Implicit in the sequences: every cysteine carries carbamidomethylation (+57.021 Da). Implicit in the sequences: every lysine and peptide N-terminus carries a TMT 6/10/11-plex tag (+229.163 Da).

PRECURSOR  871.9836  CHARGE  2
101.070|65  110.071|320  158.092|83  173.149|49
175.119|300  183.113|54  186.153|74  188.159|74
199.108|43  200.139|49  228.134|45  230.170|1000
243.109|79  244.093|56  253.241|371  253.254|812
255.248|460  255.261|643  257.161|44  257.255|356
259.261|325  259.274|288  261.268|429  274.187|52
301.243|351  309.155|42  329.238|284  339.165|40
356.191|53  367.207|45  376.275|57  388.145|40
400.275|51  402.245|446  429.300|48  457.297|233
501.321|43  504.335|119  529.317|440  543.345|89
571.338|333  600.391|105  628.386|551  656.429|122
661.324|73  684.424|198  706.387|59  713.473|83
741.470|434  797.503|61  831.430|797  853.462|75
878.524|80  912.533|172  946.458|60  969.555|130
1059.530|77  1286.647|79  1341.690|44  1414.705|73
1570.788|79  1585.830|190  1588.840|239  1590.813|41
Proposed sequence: VQNLLDGLGSDQVR (99%)
Modified residues: only the fixed ones
Matched intensity: 40%
Bonds covered: 11 of 13
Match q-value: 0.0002
Taxon: Mytilus galloprovincialis
Observed mass: 1741.953 Da
Residues the ladder does not order: G9-D11
Ion assignments: 175.119 y1, 274.187 y2, 402.245 y3, 661.324 y6, 831.430 y8, 946.458 y9, 329.238 b1, 457.297 b2, 571.338 b3, 684.424 b4, 797.503 b5, 912.533 b6, 969.555 b7, 158.092 y1-17, 257.161 y2-17, 301.243 a1, 429.300 a2, 543.345 a3, 656.429 a4, 228.134 internal-GLG, 356.191 internal-QNL, 388.145 internal-GSDQ, 101.070 immonium Q, 230.170 intact tag
Likely interfering peptide: GIEVIHAPTQLDCVFSDQK [z=3] - 376.275 y1, 400.275 b2, 504.335 y2, 529.317 b3, 628.386 b4, 706.387 y4, 741.470 b5, 853.462 y5, 878.524 b6

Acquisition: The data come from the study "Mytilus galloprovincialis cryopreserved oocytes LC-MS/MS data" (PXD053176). Organism(s): Mytilus galloprovincialis. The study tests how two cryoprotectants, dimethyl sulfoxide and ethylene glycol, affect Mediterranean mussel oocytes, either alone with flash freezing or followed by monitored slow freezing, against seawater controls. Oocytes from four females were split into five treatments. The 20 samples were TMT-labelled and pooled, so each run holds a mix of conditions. The peptides result from digestion with trypsin. The experiment used LTQ Orbitrap Elite as its mass spectrometer.